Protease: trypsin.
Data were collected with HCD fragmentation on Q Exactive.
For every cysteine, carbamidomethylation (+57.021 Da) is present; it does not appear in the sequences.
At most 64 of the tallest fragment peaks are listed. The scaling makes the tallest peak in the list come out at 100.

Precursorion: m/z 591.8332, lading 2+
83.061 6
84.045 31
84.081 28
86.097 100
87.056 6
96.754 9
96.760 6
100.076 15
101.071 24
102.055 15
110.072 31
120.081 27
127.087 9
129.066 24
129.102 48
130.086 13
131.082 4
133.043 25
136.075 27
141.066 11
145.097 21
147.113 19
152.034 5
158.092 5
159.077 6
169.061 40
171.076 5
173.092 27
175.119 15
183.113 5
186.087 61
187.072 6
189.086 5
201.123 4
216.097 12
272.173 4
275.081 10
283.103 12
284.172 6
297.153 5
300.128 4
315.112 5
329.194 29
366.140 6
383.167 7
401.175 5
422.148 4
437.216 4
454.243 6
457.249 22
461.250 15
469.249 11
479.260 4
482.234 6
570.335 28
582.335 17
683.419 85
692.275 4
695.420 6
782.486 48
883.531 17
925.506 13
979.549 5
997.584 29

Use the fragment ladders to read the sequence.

Taking the precursor at m/z 591.8332 with its charge of 2+, we get a neutral mass of 1181.652 Da.

y-ion ladder, read starting at the C-terminus, from H2O plus a proton (19.018):
y1 175.119: +156.101 = R
y2 272.173: +97.054 = P
y3 329.194: +57.021 = G
y4 457.249: +128.055 = Q
y5 570.335: +113.086 = L/I
y6 683.419: +113.084 = L/I
y7 782.486: +99.067 = V
y8 883.531: +101.045 = T
y9 997.584: +114.053 = N
The gap from the last y ion to the whole peptide (MH+) is 185.08, which corresponds to a gap that could be A + N, or G + Q

b series, read from the N-terminus, beginning at a proton (1.007):
b2 186.087: +185.080 = a gap that could be A + N, or G + Q
b3 300.128: +114.041 = N
b4 401.175: +101.047 = T

Combined: {185.080}NTVLLQGPR. These steps give only the mass of each gap. L is written for L/I.

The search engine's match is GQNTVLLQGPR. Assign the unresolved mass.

The gap of 185.080 is GQ, calculated 185.080.
Calculated mass 1181.652 Da; observed 1181.652 Da.

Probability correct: 0.99
What each peak is: y(1) (175.119) | y(2) (272.173) | y(3) (329.194) | y(4) (457.249) | y(5) (570.335) | y(6) (683.419) | y(7) (782.486) | y(8) (883.531) | y(9) (997.584) | b(2) (186.087) | b(3) (300.128) | b(4) (401.175) | y(9)-H2O (979.549) | b(2)-NH3 (169.061) | b(3)-NH3 (283.103) | b(4)-H2O (383.167) | b(5)-H2O (482.234) | a(2) (158.092) | internal-TV-H2O (183.113) | internal-TV (201.123) | internal-NT (216.097) | Imm-Q-NH3 (84.045) | Imm-L/I (86.097) | Imm-N (87.056) | Imm-Q (101.071)
Likely also present: ATCNFQQTEILANHK, charge 3, m/z 592.29; its peaks: y(1) (147.113) | b(2) (173.092) | y(2) (284.172) | y(4) (469.249) | y(5) (582.335) | y(6) (695.420) | y(8) (925.506)